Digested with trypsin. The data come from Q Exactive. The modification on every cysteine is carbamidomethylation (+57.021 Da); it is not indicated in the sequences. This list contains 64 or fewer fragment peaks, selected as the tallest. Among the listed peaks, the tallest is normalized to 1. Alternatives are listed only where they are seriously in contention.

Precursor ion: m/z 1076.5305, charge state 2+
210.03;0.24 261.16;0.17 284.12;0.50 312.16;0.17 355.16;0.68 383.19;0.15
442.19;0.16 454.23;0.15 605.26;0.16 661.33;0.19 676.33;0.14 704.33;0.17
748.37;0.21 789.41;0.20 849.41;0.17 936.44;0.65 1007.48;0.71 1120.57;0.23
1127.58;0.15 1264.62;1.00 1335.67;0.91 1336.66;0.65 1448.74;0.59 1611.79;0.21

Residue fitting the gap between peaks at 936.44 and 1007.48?
A difference of 71.04 is observed; it matches alanine (A), residue mass 71.04.

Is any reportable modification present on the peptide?
Negative.

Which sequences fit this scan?
VPDAASYLAGSIASTSSNAQNK (99%)

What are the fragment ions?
[(261.16, "y2"), (661.33, "y6"), (748.37, "y7"), (849.41, "y8"), (936.44, "y9"), (1007.48, "y10"), (1120.57, "y11"), (1264.62, "y13"), (1448.74, "y15"), (1611.79, "y16"), (312.16, "b3"), (383.19, "b4"), (454.23, "b5"), (704.33, "b7"), (1127.58, "b12-H2O"), (284.12, "internal PDA"), (355.16, "internal PDAA"), (442.19, "internal PDAAS"), (605.26, "internal PDAASY")]

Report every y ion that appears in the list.
y2, y6, y7, y8, y9, y10, y11, y13, y15 and y16.

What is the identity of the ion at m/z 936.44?
m/z 936.44 is identified as y9, representing the last 9 residues (STSSNAQNK), charge 1+.

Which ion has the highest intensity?
m/z 1264.62 is assigned as y13, that is, the last 13 residues (GSIASTSSNAQNK), charge 1+.